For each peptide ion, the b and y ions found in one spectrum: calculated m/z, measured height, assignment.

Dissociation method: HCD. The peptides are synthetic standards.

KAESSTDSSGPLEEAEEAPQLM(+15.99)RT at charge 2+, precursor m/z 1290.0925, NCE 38
peak 200.139 / 35 <b2>
peak 276.167 / 53 <y2>
peak 329.182 / 68 <b3>
peak 416.214 / 43 <b4>
peak 423.202 / 19 <y3>
peak 503.246 / 32 <b5>
peak 536.286 / 18 <y4>
peak 604.294 / 28 <b6>
peak 664.345 / 6 <y5>
peak 710.325 / 6 <y12++>
peak 719.321 / 100 <b7>
peak 761.397 / 100 <y6>
peak 806.353 / 24 <b8>
peak 832.435 / 45 <y7>
peak 893.385 / 22 <b9>
peak 950.406 / 22 <b10>
peak 961.477 / 14 <y8>
peak 1047.459 / 6 <b11>
peak 1090.520 / 16 <y9>
peak 1160.543 / 9 <b12>
peak 1161.557 / 18 <y10>
peak 1290.599 / 26 <y11>

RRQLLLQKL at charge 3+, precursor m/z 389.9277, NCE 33
peak 132.102 / 37 <y1>
peak 157.108 / 3 <b2++>
peak 221.138 / 9 <b3++>
peak 260.197 / 13 <y2>
peak 277.680 / 28 <b4++>
peak 313.210 / 6 <b2>
peak 334.222 / 100 <b5++>
peak 388.255 / 3 <y3>
peak 390.764 / 88 <b6++>
peak 454.793 / 92 <b7++>
peak 501.340 / 2 <y4>
peak 518.841 / 55 <b8++>
peak 554.352 / 5 <b4>
peak 667.436 / 15 <b5>
peak 780.520 / 12 <b6>
peak 908.579 / 3 <b7>

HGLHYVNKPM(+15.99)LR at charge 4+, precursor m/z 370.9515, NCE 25
peak 175.119 / 11 <y1>
peak 195.088 / 22 <b2>
peak 218.123 / 3 <y3++>
peak 223.119 / 67 <b4++>
peak 266.649 / 25 <y4++>
peak 288.203 / 11 <y2>
peak 304.651 / 25 <b5++>
peak 308.172 / 47 <b3>
peak 330.697 / 18 <y5++>
peak 346.192 / 16 <y8+++>
peak 354.185 / 12 <b6++>
peak 387.718 / 67 <y6++>
peak 391.878 / 21 <y9+++>
peak 411.206 / 9 <b7++>
peak 435.238 / 13 <y3>
peak 436.229 / 9 <b11+++>
peak 437.252 / 66 <y7++>
peak 445.231 / 100 <b4>
peak 448.580 / 22 <y11+++>
peak 475.254 / 3 <b8++>
peak 518.784 / 74 <y8++>
peak 523.780 / 3 <b9++>
peak 532.291 / 98 <y4>
peak 587.313 / 6 <y9++>
peak 608.294 / 8 <b5>
peak 660.386 / 12 <y5>
peak 707.362 / 4 <b6>
peak 774.429 / 20 <y6>
peak 821.405 / 4 <b7>

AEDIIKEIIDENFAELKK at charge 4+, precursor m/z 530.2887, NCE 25
peak 147.113 / 2 <y1>
peak 194.650 / 1 <y3++>
peak 201.087 / 23 <b2>
peak 275.208 / 1 <y2>
peak 294.689 / 1 <y5++>
peak 316.114 / 6 <b3>
peak 368.224 / 1 <y6++>
peak 388.292 / 2 <y3>
peak 400.213 / 2 <b7++>
peak 402.884 / 3 <y10+++>
peak 425.245 / 3 <y7++>
peak 429.198 / 3 <b4>
peak 440.578 / 1 <y11+++>
peak 456.755 / 1 <b8++>
peak 489.766 / 5 <y8++>
peak 517.334 / 5 <y4>
peak 526.291 / 8 <y13+++>
peak 542.282 / 2 <b5>
peak 547.280 / 15 <y9++>
peak 563.986 / 9 <y14+++>
peak 570.811 / 1 <b10++>
peak 588.372 / 9 <y5>
peak 601.680 / 7 <y15+++>
peak 603.822 / 18 <y10++>
peak 635.332 / 1 <b11++>
peak 640.023 / 100 <y16+++>
peak 660.364 / 4 <y11++>
peak 670.377 / 1 <b6>
peak 683.037 / 20 <y17+++>
peak 692.354 / 1 <b12++>
peak 724.885 / 6 <y12++>
peak 735.440 / 4 <y6>
peak 765.888 / 1 <b13++>
peak 788.933 / 5 <y13++>
peak 799.420 / 6 <b7>
peak 801.406 / 1 <b14++>
peak 845.475 / 4 <y14++>
peak 849.483 / 2 <y7>
peak 902.017 / 1 <y15++>
peak 912.504 / 5 <b8>
peak 978.525 / 1 <y8>
peak 1025.588 / 1 <b9>
peak 1093.552 / 2 <y9>
peak 1140.615 / 1 <b10>
peak 1269.657 / 1 <b11>

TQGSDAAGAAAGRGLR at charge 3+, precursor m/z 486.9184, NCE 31
peak 175.119 / 3 <y1>
peak 230.114 / 11 <b2>
peak 279.677 / 1 <y5++>
peak 287.135 / 1 <b3>
peak 345.224 / 1 <y3>
peak 350.714 / 1 <y7++>
peak 386.233 / 1 <y8++>
peak 414.744 / 9 <y9++>
peak 450.262 / 11 <y10++>
peak 485.781 / 23 <y11++>
peak 543.294 / 9 <y12++>
peak 586.276 / 1 <b14++>
peak 586.810 / 11 <y13++>
peak 615.321 / 100 <y14++>
peak 679.350 / 3 <y15++>
peak 700.421 / 1 <y7>
peak 828.480 / 1 <y9>
peak 899.517 / 1 <y10>

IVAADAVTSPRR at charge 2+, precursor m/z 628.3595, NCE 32
peak 175.119 / 22 <y1>
peak 213.160 / 33 <b2>
peak 284.197 / 19 <b3>
peak 355.234 / 3 <b4>
peak 358.214 / 3 <y6++>
peak 393.733 / 100 <y7++>
peak 451.246 / 6 <y8++>
peak 470.261 / 7 <b5>
peak 486.765 / 7 <y9++>
peak 515.305 / 5 <y4>
peak 522.283 / 33 <y10++>
peak 541.298 / 8 <b6>
peak 541.304 / 8 <b11++>
peak 571.817 / 18 <y11++>
peak 616.353 / 15 <y5>
peak 640.366 / 7 <b7>
peak 715.421 / 8 <y6>
peak 741.414 / 1 <b8>
peak 786.458 / 14 <y7>
peak 901.485 / 10 <y8>
peak 972.522 / 8 <y9>
peak 1043.559 / 20 <y10>
peak 1081.600 / 7 <b11>
peak 1142.628 / 2 <y11>

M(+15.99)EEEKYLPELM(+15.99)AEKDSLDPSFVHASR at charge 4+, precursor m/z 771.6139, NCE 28
peak 175.119 / 3 <y1>
peak 235.627 / 10 <y4++>
peak 262.151 / 3 <y2>
peak 277.085 / 4 <b2>
peak 285.161 / 6 <y5++>
peak 333.188 / 10 <y3>
peak 358.696 / 6 <y6++>
peak 402.212 / 4 <y7++>
peak 406.128 / 4 <b3>
peak 450.738 / 100 <y8++>
peak 470.247 / 26 <y4>
peak 486.916 / 2 <y13+++>
peak 508.251 / 5 <y9++>
peak 535.170 / 3 <b4>
peak 553.609 / 1 <y15+++>
peak 569.315 / 14 <y5>
peak 583.258 / 3 <b9++>
peak 602.621 / 1 <y16+++>
peak 608.309 / 2 <y11++>
peak 639.800 / 1 <b10++>
peak 640.316 / 6 <y17+++>
peak 663.265 / 1 <b5>
peak 665.823 / 2 <y12++>
peak 713.317 / 3 <b11++>
peak 715.681 / 8 <y19+++>
peak 716.384 / 14 <y6>
peak 728.662 / 2 <b18+++>
peak 729.870 / 3 <y13++>
peak 753.376 / 3 <y20+++>
peak 794.392 / 2 <y14++>
peak 803.416 / 6 <y7>
peak 807.730 / 1 <y21+++>
peak 826.329 / 4 <b6>
peak 829.910 / 4 <y15++>
peak 850.428 / 2 <y22+++>
peak 893.443 / 1 <y23+++>
peak 900.469 / 12 <y8>
peak 903.428 / 4 <y16++>
peak 936.457 / 2 <y24+++>
peak 939.413 / 11 <b7>
peak 941.435 / 2 <b24+++>
peak 959.970 / 1 <y17++>
peak 978.434 / 2 <b16++>
peak 1015.496 / 3 <y9>
peak 1034.976 / 1 <b17++>
peak 1073.018 / 3 <y19++>
peak 1092.490 / 24 <b18++>
peak 1165.508 / 3 <b9>
peak 1184.532 / 2 <b20++>

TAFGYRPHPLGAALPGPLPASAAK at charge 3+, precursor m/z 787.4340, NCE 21
peak 145.097 / 1 <y3++>
peak 147.113 / 1 <y1>
peak 173.092 / 1 <b2>
peak 218.150 / 1 <y2>
peak 289.187 / 1 <y3>
peak 320.160 / 1 <b3>
peak 376.219 / 1 <y4>
peak 377.182 / 1 <b4>
peak 377.727 / 1 <y8++>
peak 454.764 / 23 <y10++>
peak 465.733 / 1 <b8++>
peak 511.306 / 3 <y11++>
peak 514.259 / 1 <b9++>
peak 544.309 / 2 <y6>
peak 570.801 / 5 <b10++>
peak 599.312 / 2 <b11++>
peak 634.830 / 6 <b12++>
peak 670.349 / 34 <b13++>
peak 696.346 / 1 <b6>
peak 715.922 / 4 <y16++>
peak 726.891 / 100 <b14++>
peak 754.446 / 3 <y8>
peak 775.417 / 3 <b15++>
peak 803.928 / 4 <b16++>
peak 811.467 / 3 <y9>
peak 832.978 / 1 <y18++>
peak 908.520 / 45 <y10>
peak 911.028 / 1 <y19++>
peak 930.458 / 3 <b8>
peak 993.041 / 1 <b20++>
peak 1021.071 / 1 <y21++>
peak 1021.604 / 3 <y11>
peak 1072.076 / 1 <b22++>
peak 1092.641 / 1 <y12>
peak 1094.605 / 1 <y22++>
peak 1107.595 / 1 <b23++>
peak 1163.678 / 1 <y13>
peak 1220.700 / 1 <y14>
peak 1268.653 / 1 <b12>
peak 1333.784 / 1 <y15>
peak 1339.691 / 1 <b13>
peak 1430.837 / 1 <y16>
peak 1452.775 / 4 <b14>

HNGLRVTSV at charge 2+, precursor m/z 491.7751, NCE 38
peak 118.086 / 5 <y1>
peak 205.118 / 9 <y2>
peak 252.109 / 24 <b2>
peak 289.662 / 7 <b5++>
peak 306.166 / 1 <y3>
peak 309.131 / 2 <b3>
peak 389.720 / 3 <b7++>
peak 405.234 / 1 <y4>
peak 422.215 / 2 <b4>
peak 433.236 / 4 <b8++>
peak 578.316 / 2 <b5>
peak 674.420 / 5 <y6>
peak 677.384 / 1 <b6>
peak 731.441 / 51 <y7>
peak 778.432 / 1 <b7>
peak 845.484 / 100 <y8>
peak 865.464 / 1 <b8>